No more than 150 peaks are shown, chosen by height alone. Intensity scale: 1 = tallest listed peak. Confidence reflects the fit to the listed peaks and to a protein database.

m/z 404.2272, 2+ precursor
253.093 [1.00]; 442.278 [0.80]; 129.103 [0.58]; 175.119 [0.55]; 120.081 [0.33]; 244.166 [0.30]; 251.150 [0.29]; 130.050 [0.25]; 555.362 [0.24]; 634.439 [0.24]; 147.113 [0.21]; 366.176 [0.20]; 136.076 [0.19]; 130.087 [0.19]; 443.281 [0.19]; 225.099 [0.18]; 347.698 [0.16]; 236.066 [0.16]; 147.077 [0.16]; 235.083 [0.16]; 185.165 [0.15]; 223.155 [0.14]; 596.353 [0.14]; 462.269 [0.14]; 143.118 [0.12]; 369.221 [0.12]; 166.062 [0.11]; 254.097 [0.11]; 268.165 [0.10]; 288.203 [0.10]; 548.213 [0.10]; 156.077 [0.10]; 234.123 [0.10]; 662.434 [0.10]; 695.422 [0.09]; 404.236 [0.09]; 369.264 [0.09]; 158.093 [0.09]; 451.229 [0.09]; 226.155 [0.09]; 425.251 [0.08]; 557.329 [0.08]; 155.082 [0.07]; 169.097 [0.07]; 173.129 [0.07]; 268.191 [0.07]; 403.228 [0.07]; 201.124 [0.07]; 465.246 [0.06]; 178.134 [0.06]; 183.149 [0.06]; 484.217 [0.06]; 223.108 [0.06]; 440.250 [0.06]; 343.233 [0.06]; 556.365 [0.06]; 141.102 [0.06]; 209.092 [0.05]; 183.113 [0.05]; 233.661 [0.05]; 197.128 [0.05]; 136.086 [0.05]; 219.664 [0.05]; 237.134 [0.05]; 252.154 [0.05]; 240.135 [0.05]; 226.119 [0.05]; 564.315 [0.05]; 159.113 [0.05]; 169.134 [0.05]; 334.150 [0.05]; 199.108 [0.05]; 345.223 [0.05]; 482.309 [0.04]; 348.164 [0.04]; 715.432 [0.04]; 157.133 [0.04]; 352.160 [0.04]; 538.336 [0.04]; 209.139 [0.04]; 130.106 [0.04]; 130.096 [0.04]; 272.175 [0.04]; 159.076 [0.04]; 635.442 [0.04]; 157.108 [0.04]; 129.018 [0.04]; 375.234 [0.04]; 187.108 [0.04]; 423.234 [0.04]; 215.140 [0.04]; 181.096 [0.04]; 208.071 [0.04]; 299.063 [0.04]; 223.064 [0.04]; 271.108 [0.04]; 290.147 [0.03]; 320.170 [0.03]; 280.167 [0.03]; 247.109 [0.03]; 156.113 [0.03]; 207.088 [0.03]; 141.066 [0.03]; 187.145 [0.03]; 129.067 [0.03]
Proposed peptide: DHLPGLR
Reliability: 99%
PTMs: none
Calculated mass: 806.4399 Da
Precursor error: -0.0 ppm
Intensity explained: 34%
Protein match: Peroxisomal sarcosine oxidase (Pipox, Q9D826)
Residues: 304-310
Precursor neutral mass: 806.440 Da
Peak assignments:
253.09	b2
442.28	y4
175.12	y1
555.36	y5
366.18	b3
443.28	y4+i
225.10	a2
235.08	b2-H2O
254.10	b2+i
268.17	int. LPG
288.20	y2
158.09	y1-NH3
425.25	y4-NH3
556.37	y5+i
345.22	y3
348.16	b3-H2O
538.34	y5-NH3
157.11	y1-H2O

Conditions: Organism(s): Mus musculus. Sample conditions: material: kidney mitochondrial membranes; genotype: Ndufs4 knockout (-/-); health: Leigh syndrome model; time: age 4-5 weeks. The digest was prepared with trypsin. The spectra come from Q Exactive HF, and fragmentation was by HCD.